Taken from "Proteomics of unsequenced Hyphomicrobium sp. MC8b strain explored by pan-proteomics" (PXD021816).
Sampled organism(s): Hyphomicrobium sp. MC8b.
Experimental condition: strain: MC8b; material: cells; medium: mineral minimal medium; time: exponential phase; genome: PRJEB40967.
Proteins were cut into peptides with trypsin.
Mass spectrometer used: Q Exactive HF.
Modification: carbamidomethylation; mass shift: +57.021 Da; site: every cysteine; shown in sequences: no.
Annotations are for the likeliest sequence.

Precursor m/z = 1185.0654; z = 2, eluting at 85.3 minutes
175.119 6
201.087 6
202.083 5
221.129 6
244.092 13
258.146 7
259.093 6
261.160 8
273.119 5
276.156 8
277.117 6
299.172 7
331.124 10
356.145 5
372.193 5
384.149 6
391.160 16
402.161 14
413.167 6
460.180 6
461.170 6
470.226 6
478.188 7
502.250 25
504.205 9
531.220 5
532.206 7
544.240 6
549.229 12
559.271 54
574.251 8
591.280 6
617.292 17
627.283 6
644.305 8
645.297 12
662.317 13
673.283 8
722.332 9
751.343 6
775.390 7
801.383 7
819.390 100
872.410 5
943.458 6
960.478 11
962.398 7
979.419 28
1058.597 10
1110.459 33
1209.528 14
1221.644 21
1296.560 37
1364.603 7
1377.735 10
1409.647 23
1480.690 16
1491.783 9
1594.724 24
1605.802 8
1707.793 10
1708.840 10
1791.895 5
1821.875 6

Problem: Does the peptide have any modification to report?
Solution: No, there is none to report.

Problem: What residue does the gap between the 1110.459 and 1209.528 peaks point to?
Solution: The distance between the peaks is 99.069, which fits the residue mass of valine (V), 99.068.

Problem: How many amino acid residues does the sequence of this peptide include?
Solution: It contains 21 residues.

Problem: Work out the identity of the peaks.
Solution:
y2	276.156
y4	502.250
y5	559.271
y6	722.332
y7	819.390
y8	979.419
y9	1110.459
y10	1209.528
y11	1296.560
y12	1409.647
y13	1480.690
y14	1594.724
y15	1707.793
b3	273.119
b4	402.161
b5	549.229
b6	662.317
b7	775.390
b9	960.478
y2-H2O	258.146
y7-H2O	801.383
y8-NH3	962.398
b4-H2O	384.149
b5-H2O	531.220
b5-NH3	532.206
b6-H2O	644.305
b8-NH3	872.410
b9-NH3	943.458
internal SN	202.083
internal NE	244.092
internal EE	259.093
internal FL	261.160
internal EF	277.117
internal INA	299.172
internal SNE	331.124
internal PEE	356.145
internal NEF	391.160
internal GPEE	413.167
internal PYGPE	544.240
internal PYGPEE	673.283

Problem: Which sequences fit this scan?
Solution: ASNEFLINALSVMCPYGPEEK
Reliability: confident

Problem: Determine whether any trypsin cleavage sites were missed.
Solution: Count: 0.

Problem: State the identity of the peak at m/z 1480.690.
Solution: The peak at m/z 1480.690 is the ion y13, which here means the last 13 residues (ALSVMCPYGPEEK), charge 1+.